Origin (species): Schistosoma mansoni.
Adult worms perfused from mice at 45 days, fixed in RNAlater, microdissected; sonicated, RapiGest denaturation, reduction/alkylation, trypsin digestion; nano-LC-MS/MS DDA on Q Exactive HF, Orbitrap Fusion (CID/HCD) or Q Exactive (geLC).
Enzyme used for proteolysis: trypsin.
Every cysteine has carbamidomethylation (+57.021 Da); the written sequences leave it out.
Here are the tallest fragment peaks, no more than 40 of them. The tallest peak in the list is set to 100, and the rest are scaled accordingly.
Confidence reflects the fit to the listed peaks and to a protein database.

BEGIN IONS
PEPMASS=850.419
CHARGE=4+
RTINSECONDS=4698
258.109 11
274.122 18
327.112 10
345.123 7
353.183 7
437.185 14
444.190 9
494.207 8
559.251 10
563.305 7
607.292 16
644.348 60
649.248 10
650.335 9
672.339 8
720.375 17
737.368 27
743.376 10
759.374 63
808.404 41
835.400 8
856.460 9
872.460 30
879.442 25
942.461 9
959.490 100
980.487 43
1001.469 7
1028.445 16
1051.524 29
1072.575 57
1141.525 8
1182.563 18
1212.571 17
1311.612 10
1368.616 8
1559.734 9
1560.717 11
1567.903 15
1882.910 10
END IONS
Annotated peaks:
- y6, 644.348
- y7 +D, 759.374
- y8 +L, 872.460
- y9 +S, 959.490
- y10 +I, 1072.575
- y27(3+), 980.487
- b6, 559.251
- b7 +L, 672.339
- b8 +A, 743.376
- b9 +L, 856.460
- b15, 1559.734
- b18(2+) +PNL, 942.461
- internal GAE, 258.109
- internal PSC-H2O, 327.112
- internal PSC, 345.123
- internal PSCV, 444.190
Top candidate: MGAEAVLALMDADRDPNLPSCVISLDGNQAVR (probable)
Calculated monoisotopic mass: 3397.6428 Da
Share of listed intensity explained: 55%
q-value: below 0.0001
Order not shown by the fragments: M1-A5, M10-D15, P16-L18, P19-V22, G27-R32
Likely also present: LCYVALDFEQEMATAASSSSLEK (3+, m/z 850.73): b2 274.122, b3 437.185, y5 563.305, b5 607.292, y6 650.335, b6 720.375, y7 737.368, y8 808.404, b7 835.400, y9 879.442, y11 1051.524, y12 1182.563, y13 1311.612, b11 1368.616